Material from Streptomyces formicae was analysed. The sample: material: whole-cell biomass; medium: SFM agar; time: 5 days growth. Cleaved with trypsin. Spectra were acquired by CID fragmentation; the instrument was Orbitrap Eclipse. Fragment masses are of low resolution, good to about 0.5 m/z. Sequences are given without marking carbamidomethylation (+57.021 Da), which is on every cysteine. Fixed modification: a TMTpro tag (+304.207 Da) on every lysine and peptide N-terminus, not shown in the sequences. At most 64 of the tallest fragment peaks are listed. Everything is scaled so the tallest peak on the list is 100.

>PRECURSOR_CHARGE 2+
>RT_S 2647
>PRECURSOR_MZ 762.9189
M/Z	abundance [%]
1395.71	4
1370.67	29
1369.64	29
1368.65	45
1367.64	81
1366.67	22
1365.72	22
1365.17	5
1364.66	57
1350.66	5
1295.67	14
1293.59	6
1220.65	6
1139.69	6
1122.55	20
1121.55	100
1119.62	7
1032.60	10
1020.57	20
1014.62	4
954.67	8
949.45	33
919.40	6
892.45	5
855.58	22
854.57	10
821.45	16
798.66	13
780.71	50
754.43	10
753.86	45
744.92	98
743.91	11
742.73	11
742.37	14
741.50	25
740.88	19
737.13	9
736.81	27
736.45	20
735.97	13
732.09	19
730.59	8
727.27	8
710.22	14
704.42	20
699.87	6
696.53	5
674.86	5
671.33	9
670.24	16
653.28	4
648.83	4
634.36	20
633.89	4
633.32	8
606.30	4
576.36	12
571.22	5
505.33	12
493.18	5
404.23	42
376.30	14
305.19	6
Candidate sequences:
#1 VTAGAGGTISSGSR (99%)
PTMs: only the fixed ones; Bond coverage: 9 of 13; From protein: Internalin, putative (KY5_4149, A0A291QCE8); Protein positions: 432-445; Precursor neutral mass: 1523.823 Da
Fragment ions:
1121.55,y13
753.86,parent-H2O++
404.23,b1
949.45,y11
1122.55,y13 isotope
1020.57,y12
704.42,b5
821.45,y9
376.30,a1
576.36,b3
505.33,b2
1032.60,b9
633.32,b4
1119.62,b10
919.40,b8
1350.66,b13
892.45,y10
493.18,y5
606.30,y6
1014.62,b9-H2O